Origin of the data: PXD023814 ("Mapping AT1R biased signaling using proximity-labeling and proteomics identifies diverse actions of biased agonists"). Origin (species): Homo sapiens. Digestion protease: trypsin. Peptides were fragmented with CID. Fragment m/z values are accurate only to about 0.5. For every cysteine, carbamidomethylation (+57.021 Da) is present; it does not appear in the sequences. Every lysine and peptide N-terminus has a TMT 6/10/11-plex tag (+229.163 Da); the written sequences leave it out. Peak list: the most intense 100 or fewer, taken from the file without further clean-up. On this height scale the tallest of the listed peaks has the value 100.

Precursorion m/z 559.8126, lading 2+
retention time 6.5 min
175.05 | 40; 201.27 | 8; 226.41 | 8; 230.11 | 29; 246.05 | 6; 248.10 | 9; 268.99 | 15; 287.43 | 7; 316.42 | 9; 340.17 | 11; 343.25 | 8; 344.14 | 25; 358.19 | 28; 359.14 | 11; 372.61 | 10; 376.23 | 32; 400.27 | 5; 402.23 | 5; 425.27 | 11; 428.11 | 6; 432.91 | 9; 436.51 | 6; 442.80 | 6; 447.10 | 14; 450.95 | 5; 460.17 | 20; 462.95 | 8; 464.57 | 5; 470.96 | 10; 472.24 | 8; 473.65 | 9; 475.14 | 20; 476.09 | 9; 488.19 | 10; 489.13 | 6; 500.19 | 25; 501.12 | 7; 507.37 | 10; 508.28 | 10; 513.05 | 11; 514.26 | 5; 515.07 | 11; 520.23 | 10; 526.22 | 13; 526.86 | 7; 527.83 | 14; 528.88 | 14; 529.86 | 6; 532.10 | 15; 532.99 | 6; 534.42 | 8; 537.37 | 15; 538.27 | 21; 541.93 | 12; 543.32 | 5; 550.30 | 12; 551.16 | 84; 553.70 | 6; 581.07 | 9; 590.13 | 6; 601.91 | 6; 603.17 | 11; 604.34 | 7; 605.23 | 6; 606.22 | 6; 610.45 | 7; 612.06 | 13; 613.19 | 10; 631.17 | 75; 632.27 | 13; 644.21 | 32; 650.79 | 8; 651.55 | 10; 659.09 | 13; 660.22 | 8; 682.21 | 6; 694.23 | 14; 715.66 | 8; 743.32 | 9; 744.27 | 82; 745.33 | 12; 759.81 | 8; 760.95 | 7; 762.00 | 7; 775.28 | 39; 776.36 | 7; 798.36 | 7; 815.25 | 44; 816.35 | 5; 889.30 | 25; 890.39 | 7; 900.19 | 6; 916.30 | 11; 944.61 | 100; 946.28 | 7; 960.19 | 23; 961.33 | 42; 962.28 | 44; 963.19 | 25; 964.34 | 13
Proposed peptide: NMGVIAER 0.99
Mods: only the fixed ones; Cleavages seen: 7 of 7; Species: Homo sapiens; Neutral mass: 1117.611 Da
Annotated peaks:
- y1, 175.05
- b1, 344.14
- a2, 447.10
- b2, 475.14
- b2 13C, 476.09
- y4, 488.19
- b3-NH3, 515.07
- b3, 532.10
- b3 13C, 532.99
- parent-H2O^2+, 551.16
- b4, 631.17
- b4 13C, 632.27
- y6, 644.21
- b5, 744.27
- b5 13C, 745.33
- y7, 775.28
- y7 13C, 776.36
- b6-NH3, 798.36
- b6, 815.25
- b6 13C, 816.35